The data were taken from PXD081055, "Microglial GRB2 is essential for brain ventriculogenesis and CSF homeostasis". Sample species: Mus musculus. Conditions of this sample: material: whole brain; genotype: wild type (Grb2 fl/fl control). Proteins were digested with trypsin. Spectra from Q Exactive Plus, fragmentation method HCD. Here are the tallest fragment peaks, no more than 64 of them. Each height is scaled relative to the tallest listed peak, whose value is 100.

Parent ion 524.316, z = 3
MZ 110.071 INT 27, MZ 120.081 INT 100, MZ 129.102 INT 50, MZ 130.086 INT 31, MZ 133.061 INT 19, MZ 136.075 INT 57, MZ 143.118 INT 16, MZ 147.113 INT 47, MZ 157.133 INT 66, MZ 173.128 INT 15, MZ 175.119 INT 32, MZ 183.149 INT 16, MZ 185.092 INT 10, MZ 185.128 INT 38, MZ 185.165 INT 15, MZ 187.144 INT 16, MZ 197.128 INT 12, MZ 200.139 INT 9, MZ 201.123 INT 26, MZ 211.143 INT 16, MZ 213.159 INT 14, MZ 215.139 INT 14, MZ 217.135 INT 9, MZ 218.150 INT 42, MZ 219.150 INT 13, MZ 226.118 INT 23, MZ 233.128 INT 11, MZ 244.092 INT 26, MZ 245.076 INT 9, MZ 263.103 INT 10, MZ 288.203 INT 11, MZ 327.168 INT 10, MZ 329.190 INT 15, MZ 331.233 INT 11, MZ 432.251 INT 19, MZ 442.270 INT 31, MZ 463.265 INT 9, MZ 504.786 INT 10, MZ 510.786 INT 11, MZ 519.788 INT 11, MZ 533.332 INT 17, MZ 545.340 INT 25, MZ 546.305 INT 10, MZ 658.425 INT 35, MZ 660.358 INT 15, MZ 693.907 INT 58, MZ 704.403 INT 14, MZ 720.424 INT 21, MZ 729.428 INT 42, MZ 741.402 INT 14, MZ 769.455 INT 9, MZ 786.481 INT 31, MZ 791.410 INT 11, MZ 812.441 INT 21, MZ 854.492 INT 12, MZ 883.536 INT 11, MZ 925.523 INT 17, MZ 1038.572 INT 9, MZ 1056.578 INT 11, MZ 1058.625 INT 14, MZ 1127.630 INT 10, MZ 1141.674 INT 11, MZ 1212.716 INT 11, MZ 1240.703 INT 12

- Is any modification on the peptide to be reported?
  Negative.

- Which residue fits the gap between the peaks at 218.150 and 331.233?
  The spacing of 113.083 matches leucine or isoleucine (L/I), whose residue mass is 113.084.

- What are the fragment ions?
  - imm(F), 120.081
- a2, 157.133
- y13++, 693.907
- y1-H2O, 129.102
- y1, 147.113
- y14++, 729.428
- y2, 218.150
- b2, 185.128
- y1-NH3, 130.086
- y2-NH3, 201.123
- y14-H2O++, 720.424
- y5, 533.332
- b9, 925.523
- int(IT-CO), 187.144
- int(TAR), 329.190
- b14-NH3++, 704.403
- y10, 1058.625
- int(IT), 215.139
- int(IT-H2O), 197.128
- b12, 1240.703
- a12, 1212.716
- y3, 331.233
- y2-H2O, 200.139
- b9++, 463.265

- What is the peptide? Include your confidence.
  1. IATARPPAFITTIAK (confidence 99%)

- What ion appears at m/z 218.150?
  The m/z 218.150 peak is y2, meaning the last 2 residues (AK), charge 1+.

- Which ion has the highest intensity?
  The signal at m/z 120.081 corresponds to imm(F), namely the immonium ion of phenylalanine.